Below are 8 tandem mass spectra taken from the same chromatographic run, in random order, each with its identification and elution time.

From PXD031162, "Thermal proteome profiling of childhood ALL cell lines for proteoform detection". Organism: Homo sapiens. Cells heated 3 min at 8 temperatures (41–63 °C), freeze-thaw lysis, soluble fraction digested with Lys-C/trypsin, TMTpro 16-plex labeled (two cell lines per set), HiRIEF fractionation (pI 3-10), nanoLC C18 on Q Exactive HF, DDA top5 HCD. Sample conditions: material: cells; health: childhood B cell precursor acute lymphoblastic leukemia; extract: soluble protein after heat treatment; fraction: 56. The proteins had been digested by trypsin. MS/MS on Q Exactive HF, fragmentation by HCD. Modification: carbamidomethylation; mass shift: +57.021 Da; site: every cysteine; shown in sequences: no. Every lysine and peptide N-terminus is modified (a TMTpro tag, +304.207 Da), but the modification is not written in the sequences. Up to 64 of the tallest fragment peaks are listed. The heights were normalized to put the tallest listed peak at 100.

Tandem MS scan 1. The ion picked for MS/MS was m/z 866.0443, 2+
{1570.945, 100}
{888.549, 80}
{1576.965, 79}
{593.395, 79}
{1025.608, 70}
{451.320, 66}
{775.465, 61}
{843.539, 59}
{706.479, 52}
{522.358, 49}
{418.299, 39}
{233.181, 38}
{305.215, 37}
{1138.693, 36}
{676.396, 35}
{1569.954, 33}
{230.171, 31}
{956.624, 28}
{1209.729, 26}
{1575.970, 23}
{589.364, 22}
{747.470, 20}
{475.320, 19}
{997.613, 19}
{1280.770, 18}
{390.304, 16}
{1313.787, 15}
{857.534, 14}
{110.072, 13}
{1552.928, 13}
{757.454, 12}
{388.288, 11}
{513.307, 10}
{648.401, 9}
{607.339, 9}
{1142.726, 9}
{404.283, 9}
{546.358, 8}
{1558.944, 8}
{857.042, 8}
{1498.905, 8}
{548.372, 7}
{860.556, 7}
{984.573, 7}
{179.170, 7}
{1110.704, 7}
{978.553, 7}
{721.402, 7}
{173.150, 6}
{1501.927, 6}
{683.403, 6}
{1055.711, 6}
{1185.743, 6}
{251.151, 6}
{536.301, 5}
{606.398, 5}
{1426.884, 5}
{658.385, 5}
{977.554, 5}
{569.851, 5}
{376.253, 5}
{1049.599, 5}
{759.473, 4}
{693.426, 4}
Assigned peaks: [(451.320, "y1"), (522.358, "y2"), (593.395, "y3"), (706.479, "y4"), (843.539, "y5"), (956.624, "y6"), (1142.726, "y8"), (1313.787, "y10"), (418.299, "b1"), (475.320, "b2"), (589.364, "b3"), (676.396, "b4"), (775.465, "b5"), (888.549, "b6"), (1025.608, "b7"), (513.307, "b7^2"), (1138.693, "b8"), (569.851, "b8^2"), (1209.729, "b9"), (1280.770, "b10"), (658.385, "b4-H2O"), (757.454, "b5-H2O"), (390.304, "a1"), (648.401, "a4"), (747.470, "a5"), (860.556, "a6"), (997.613, "a7"), (1110.704, "a8"), (857.042, "prec-H2O^2"), (857.534, "prec-NH3^2"), (251.151, "int(LH)"), (110.072, "H immonium"), (305.215, "intact tag")]
Shortlist:
#1 LGNSVLHLAAK (0.99)
Eluted at 40.1 min

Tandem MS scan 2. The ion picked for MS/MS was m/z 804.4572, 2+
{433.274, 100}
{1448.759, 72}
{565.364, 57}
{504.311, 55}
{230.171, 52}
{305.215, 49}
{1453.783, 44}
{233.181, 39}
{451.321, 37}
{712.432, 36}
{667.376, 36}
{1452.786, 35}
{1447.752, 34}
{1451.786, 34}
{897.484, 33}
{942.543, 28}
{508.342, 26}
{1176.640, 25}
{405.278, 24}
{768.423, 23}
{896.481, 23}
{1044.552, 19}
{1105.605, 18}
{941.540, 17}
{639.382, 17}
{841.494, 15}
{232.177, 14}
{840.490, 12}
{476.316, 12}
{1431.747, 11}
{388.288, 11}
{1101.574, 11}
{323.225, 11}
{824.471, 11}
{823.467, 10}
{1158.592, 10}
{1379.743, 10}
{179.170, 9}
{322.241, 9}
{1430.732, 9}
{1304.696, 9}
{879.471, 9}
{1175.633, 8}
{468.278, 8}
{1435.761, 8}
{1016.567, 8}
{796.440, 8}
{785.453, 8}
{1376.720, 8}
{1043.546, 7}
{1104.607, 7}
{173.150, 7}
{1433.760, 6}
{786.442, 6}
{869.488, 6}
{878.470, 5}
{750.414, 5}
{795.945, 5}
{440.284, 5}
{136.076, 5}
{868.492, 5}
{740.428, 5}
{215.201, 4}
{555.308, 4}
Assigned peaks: [(451.321, "y1"), (508.342, "y2"), (565.364, "y3"), (712.432, "y4"), (840.490, "y5"), (941.540, "y6"), (1104.607, "y7"), (1175.633, "y8"), (433.274, "b1"), (504.311, "b2"), (667.376, "b3"), (768.423, "b4"), (896.481, "b5"), (1043.546, "b6"), (823.467, "y5-NH3"), (750.414, "b4-H2O"), (878.470, "b5-H2O"), (405.278, "a1"), (476.316, "a2"), (639.382, "a3"), (740.428, "a4"), (868.492, "a5"), (795.945, "prec-NH3^2"), (136.076, "Y immonium"), (305.215, "intact tag"), (796.440, "prec-NH3^2 M+1"), (824.471, "y5-NH3 M+1")]
Shortlist:
#1 QAYTQFGGK (0.99)
Eluted at 33.2 min

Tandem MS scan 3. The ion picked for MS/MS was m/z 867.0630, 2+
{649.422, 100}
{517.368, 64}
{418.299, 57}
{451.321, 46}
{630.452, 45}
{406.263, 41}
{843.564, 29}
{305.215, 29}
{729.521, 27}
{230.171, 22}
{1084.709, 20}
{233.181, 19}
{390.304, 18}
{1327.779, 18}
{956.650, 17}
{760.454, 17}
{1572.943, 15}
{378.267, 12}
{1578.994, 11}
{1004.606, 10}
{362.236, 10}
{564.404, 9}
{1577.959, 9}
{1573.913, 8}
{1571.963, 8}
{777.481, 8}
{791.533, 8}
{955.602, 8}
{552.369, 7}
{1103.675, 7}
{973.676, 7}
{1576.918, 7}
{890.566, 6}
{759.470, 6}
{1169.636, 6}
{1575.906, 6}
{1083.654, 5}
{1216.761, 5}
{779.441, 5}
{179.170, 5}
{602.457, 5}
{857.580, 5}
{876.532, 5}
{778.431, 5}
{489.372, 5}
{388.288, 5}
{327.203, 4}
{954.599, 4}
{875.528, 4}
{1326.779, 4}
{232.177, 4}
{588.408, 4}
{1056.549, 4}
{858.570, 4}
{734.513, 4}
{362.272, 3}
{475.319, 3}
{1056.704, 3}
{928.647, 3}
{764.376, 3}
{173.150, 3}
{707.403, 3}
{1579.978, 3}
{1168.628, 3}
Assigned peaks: [(451.321, "y1"), (552.369, "y2"), (649.422, "y3"), (777.481, "y4"), (890.566, "y5"), (1004.606, "y6"), (1103.675, "y7"), (1216.761, "y8"), (418.299, "b1"), (517.368, "b2"), (630.452, "b3"), (729.521, "b4"), (843.564, "b5"), (956.650, "b6"), (1084.709, "b7"), (759.470, "y4-H2O"), (760.454, "y4-NH3"), (390.304, "a1"), (489.372, "a2"), (602.457, "a3"), (327.203, "int(IVN)"), (305.215, "intact tag")]
Shortlist:
#1 LVIVNLQPTK (0.99)
Probably co-isolated: TPFGAYGGLLK/2 at m/z 866.52, with y2 564.404, b4 707.403, y4 734.513, y5 791.533, y6 954.599, b9 1168.628, y10 1326.779
Eluted at 50.0 min

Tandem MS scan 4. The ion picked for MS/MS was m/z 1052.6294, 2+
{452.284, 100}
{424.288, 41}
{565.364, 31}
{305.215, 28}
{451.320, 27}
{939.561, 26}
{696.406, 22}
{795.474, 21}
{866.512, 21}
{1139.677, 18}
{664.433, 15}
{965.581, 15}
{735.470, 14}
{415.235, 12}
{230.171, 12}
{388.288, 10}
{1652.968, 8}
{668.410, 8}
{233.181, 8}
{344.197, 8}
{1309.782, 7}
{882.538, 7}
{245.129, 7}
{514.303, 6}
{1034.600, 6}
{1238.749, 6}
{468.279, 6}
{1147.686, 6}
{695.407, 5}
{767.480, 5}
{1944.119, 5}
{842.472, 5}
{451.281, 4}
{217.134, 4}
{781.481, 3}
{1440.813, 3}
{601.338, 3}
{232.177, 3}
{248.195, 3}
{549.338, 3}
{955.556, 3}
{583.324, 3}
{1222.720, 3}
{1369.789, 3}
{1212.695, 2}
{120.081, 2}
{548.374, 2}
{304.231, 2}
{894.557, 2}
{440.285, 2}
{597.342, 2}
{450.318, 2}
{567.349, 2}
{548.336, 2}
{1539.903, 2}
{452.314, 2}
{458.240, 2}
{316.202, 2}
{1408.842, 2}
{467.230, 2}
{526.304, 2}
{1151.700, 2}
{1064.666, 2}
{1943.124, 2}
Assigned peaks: [(451.320, "y1"), (565.364, "y2"), (664.433, "y3"), (735.470, "y4"), (882.538, "y5"), (939.561, "y6"), (1139.677, "y8"), (1238.749, "y9"), (1309.782, "y10"), (1408.842, "y11"), (1652.968, "y13"), (452.284, "b1"), (549.338, "b2"), (696.406, "b3"), (795.474, "b4"), (866.512, "b5"), (965.581, "b6"), (1222.720, "b9"), (1369.789, "b10"), (1440.813, "b11"), (1539.903, "b12"), (548.336, "y2-NH3"), (1034.600, "b7-H2O"), (1147.686, "b8-H2O"), (424.288, "a1"), (668.410, "a3"), (767.480, "a4"), (217.134, "int(PF-CO)"), (245.129, "int(PF)"), (344.197, "int(PFV)"), (415.235, "int(PFVA)"), (514.303, "int(PFVAV)"), (601.338, "int(PFVAVS)"), (120.081, "F immonium"), (305.215, "intact tag")]
Shortlist:
#1 FPFVAVSIGFAVNK (0.99)
Eluted at 59.4 min

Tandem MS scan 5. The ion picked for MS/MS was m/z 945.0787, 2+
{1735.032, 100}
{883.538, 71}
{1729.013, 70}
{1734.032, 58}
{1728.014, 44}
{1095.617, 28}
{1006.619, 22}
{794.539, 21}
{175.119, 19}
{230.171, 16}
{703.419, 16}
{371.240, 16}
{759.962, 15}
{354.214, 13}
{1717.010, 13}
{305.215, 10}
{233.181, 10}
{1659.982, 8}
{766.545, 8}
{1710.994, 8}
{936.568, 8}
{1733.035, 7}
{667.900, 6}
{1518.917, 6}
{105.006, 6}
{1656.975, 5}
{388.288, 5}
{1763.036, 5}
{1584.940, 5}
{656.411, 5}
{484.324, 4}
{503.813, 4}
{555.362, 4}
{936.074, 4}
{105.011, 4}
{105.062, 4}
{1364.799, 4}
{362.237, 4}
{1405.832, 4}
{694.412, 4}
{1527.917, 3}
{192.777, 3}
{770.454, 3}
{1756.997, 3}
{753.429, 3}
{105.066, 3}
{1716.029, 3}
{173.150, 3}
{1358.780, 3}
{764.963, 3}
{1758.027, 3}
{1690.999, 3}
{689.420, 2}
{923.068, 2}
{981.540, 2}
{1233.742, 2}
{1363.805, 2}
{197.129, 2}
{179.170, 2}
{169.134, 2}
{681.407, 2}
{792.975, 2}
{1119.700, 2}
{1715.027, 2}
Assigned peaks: [(175.119, "y1"), (371.240, "y3"), (484.324, "y4"), (555.362, "y5"), (656.411, "y6"), (770.454, "y7"), (883.538, "y8"), (1095.617, "y10"), (1527.917, "y11"), (362.237, "b1"), (794.539, "b2"), (1006.619, "b4"), (1119.700, "b5"), (1233.742, "b6"), (667.900, "b7^2"), (1405.832, "b8"), (703.419, "b8^2"), (1518.917, "b9"), (759.962, "b9^2"), (1715.027, "b11"), (354.214, "y3-NH3"), (753.429, "y7-NH3"), (981.540, "y9-NH3"), (694.412, "b8-H2O^2"), (766.545, "a2"), (936.074, "prec-H2O^2"), (936.568, "prec-NH3^2"), (169.134, "int(PV-CO)"), (197.129, "int(PV)"), (305.215, "intact tag"), (1716.029, "b11 M+1")]
Shortlist:
#1 GKPDLNTALPVR (0.99)
Eluted at 36.0 min

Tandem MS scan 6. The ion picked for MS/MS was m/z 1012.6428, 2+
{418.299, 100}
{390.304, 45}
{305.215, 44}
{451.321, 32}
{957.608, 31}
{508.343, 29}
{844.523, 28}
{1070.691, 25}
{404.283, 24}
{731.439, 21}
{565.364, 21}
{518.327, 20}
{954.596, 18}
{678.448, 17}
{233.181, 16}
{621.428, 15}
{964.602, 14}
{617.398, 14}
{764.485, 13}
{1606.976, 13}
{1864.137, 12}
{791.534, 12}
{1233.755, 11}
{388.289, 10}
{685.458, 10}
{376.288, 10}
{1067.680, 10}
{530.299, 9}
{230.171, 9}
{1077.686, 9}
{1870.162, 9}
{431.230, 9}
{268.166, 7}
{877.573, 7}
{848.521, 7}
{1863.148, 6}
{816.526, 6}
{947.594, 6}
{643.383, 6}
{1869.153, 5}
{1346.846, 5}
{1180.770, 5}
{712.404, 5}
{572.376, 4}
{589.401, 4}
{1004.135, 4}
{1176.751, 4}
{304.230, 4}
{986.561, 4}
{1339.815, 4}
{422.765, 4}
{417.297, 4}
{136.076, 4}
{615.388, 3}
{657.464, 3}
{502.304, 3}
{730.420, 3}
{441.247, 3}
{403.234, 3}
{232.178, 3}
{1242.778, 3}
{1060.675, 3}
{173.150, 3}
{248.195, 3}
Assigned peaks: [(451.321, "y1"), (565.364, "y2"), (678.448, "y3"), (791.534, "y4"), (954.596, "y5"), (1067.680, "y6"), (1180.770, "y7"), (404.283, "b1"), (518.327, "b2"), (617.398, "b3"), (731.439, "b4"), (844.523, "b5"), (957.608, "b6"), (1070.691, "b7"), (1233.755, "b8"), (1346.846, "b9"), (376.288, "a1"), (589.401, "a3"), (816.526, "a5"), (1004.135, "prec-NH3^2"), (441.247, "int(NVNL)"), (136.076, "Y immonium"), (305.215, "intact tag")]
Shortlist:
#1 VNVNLLIYLLNK (0.99)
Eluted at 60.6 min

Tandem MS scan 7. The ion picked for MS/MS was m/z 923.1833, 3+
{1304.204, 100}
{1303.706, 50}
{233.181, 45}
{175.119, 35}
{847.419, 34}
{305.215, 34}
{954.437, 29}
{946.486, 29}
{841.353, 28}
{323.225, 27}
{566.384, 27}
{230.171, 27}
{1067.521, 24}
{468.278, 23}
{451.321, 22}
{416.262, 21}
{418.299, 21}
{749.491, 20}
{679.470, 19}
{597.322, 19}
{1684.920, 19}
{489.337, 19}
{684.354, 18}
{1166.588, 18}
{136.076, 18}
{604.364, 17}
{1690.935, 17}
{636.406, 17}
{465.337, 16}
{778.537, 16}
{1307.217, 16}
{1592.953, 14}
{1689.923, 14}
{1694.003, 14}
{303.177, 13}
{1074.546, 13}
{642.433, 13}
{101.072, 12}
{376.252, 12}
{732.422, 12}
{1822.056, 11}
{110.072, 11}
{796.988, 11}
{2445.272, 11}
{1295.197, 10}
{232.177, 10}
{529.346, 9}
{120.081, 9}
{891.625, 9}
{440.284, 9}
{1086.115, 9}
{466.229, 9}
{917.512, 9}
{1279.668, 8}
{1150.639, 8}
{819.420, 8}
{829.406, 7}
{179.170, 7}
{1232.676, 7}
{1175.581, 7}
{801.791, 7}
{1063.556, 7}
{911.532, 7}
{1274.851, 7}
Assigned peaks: [(175.119, "y1"), (303.177, "y2"), (416.262, "y3"), (529.346, "y4"), (642.433, "y5"), (1274.851, "y8"), (1592.953, "y11"), (1694.003, "y12"), (1822.056, "y13"), (911.532, "y13^2"), (1086.115, "y16^2"), (1150.639, "y17^2"), (468.278, "b1"), (597.322, "b2"), (684.354, "b3"), (847.419, "b4"), (946.486, "b5"), (1074.546, "b6"), (1063.556, "b13^2"), (829.406, "b4-H2O"), (440.284, "a1"), (819.420, "a4"), (917.512, "prec-NH3^3"), (101.072, "Q immonium"), (136.076, "Y immonium"), (305.215, "intact tag")]
Shortlist:
#1 YESYVQTGCTSLKLILQR (0.99)
Eluted at 50.2 min

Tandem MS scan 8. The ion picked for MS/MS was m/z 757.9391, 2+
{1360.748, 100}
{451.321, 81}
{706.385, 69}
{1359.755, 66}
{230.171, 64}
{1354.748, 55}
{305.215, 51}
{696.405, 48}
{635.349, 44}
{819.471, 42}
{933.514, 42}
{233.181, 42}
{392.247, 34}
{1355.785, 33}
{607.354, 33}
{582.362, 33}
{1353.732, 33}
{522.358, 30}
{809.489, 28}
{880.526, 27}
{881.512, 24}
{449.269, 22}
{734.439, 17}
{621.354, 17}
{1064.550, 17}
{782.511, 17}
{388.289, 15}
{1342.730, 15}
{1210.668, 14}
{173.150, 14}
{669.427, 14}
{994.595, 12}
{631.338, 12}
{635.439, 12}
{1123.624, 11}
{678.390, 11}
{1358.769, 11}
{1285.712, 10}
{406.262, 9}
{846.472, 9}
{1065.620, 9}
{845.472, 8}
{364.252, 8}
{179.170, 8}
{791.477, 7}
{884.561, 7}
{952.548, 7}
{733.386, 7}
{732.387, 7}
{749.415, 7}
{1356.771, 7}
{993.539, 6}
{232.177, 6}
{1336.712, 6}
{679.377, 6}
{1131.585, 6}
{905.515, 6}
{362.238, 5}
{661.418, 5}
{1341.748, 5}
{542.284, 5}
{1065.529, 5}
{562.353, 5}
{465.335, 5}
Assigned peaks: [(451.321, "y1"), (582.362, "y2"), (696.405, "y3"), (809.489, "y4"), (880.526, "y5"), (1123.624, "y7"), (392.247, "b1"), (449.269, "b2"), (635.349, "b3"), (706.385, "b4"), (819.471, "b5"), (933.514, "b6"), (1064.550, "b7"), (678.390, "y3-H2O"), (679.377, "y3-NH3"), (791.477, "y4-H2O"), (364.252, "a1"), (607.354, "a3"), (905.515, "a6"), (305.215, "intact tag")]
Shortlist:
#1 SGWALNMK (0.99)
Eluted at 41.5 min